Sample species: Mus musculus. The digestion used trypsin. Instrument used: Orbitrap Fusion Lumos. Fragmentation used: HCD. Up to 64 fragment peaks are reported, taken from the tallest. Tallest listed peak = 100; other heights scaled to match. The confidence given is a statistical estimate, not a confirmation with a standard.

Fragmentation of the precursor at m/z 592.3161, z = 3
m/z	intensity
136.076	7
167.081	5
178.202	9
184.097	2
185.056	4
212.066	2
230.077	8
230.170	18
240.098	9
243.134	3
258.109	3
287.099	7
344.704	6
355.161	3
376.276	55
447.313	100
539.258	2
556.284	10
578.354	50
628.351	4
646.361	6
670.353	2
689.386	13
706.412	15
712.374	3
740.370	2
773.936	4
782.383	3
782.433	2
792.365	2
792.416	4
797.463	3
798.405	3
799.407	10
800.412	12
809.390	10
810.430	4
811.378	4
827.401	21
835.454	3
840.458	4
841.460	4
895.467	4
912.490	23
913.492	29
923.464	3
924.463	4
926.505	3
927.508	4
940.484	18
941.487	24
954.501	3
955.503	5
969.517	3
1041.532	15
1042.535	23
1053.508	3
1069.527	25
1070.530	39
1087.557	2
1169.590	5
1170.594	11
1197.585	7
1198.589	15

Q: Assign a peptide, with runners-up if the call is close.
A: DNGIRPSSLEQMAK[+229.1629] (99%)

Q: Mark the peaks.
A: b2-H2O (212.066) | b2 (230.077) | cleaved tag (230.170) | internal EQ-H2O (240.098) | internal LE (243.134) | internal EQ (258.109) | b3 (287.099) | y1 (376.276) | y2 (447.313) | b5-NH3 (539.258) | b5 (556.284) | y3 (578.354) | y4-NH3 (689.386) | y4 (706.412) | a7 (712.374) | b7 (740.370) | a8 (799.407) | b8-H2O (809.390) | b8 (827.401) | y5 (835.454) | a9 (912.490) | b9-NH3 (923.464) | b9 (940.484) | a10 (1041.532) | b10 (1069.527) | a11 (1169.590) | b11 (1197.585)

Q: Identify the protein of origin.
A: Trifunctional enzyme subunit beta, mitochondrial (Hadhb, Q99JY0), residues 279 to 292.

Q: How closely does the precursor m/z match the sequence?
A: The deviation from the calculated m/z of 592.3155 is +1.0 ppm.